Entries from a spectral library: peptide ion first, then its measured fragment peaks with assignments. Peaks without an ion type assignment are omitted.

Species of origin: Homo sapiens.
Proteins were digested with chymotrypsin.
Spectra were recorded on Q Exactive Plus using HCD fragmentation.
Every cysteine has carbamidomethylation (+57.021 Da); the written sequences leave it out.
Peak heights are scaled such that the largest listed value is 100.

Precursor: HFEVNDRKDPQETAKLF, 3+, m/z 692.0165
BEGIN PEAKS
110.071 / 100 [imm(H)]
120.081 / 19 [imm(F)]
166.086 / 19 [y1]
200.139 / 16 [int. AK]
257.139 / 37 [a2]
279.170 / 23 [y2]
285.134 / 57 [b2]
407.265 / 10 [y3]
571.273 / 62 [b9 2+]
655.341 / 10 [int. PQETAK]
686.345 / 10 [precursor-NH3 3+]
748.345 / 13 [b12 2+]
798.872 / 19 [b13 2+]
825.387 / 12 [b14-H2O 2+]
834.391 / 48 [b14 2+]
886.452 / 14 [y15-H2O 2+]
895.459 / 15 [y15 2+]
898.435 / 29 [b15 2+]
933.502 / 19 [y8]
968.988 / 15 [y16 2+]
END PEAKS
How sure: near certain